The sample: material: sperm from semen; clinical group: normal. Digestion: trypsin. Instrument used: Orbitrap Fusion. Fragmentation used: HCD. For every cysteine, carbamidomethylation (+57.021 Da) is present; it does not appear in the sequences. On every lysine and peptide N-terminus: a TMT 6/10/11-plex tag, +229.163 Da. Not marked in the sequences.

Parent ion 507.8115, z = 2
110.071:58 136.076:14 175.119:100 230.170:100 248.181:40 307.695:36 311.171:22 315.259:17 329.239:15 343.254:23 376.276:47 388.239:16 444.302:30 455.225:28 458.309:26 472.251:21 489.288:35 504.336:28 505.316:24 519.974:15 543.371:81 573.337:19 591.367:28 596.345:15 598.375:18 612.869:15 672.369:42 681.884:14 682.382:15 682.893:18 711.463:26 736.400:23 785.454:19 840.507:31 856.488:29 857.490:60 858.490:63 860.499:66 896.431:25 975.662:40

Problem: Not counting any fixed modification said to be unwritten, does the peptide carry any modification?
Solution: No modification to report.

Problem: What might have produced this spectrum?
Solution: LTVPAER
Estimated confidence: 0.95

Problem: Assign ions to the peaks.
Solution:
175.119: y1
230.170: whole tag
315.259: a1
343.254: b1
444.302: b2
455.225: y4-NH3
472.251: y4
543.371: b3
672.369: y6
711.463: b5
840.507: b6
Looks chimeric with: GTTHCYDGLLR/3 at m/z 507.93, with b2 388.239, y4 458.309, b3 489.288, y5 573.337, y6 736.400, y7 896.431